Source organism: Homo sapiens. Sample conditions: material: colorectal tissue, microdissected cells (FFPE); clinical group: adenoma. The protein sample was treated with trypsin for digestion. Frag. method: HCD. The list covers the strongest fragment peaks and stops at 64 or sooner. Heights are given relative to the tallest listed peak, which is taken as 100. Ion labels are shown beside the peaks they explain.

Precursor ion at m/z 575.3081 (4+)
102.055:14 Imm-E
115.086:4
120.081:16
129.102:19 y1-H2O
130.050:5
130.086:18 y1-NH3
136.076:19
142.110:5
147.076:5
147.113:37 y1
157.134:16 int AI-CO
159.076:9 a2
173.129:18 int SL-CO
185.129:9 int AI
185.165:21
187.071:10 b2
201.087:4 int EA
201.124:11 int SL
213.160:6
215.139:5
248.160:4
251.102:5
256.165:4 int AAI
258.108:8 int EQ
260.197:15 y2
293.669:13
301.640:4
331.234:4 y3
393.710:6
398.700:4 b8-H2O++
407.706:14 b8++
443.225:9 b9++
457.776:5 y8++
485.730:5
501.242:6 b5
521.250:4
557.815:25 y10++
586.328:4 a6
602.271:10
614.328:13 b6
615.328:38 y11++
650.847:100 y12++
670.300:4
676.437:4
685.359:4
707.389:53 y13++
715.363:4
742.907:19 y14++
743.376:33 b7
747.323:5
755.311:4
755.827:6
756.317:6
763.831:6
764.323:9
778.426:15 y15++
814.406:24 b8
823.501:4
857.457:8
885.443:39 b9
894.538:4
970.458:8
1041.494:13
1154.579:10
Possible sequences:
1. GQ[+0.9840]RASLEAAIADAEQRGELAIK (secure, 99%)
Modified residues: deamidation on Q2
Chemical formula: C96H164N30O35
Monoisotopic mass: 2297.1975 Da
Precursor mass error: +2.5 ppm
Share of listed intensity explained: 72%
Cleavages seen: 13 of 21
Source protein: Keratin, type II cytoskeletal 8 (KRT8, P05787)
Taxon: Homo sapiens
Observed mass: 2297.203 Da
Order taken from the database: G1-Q2, R3-S5, A13-E14, Q15-L19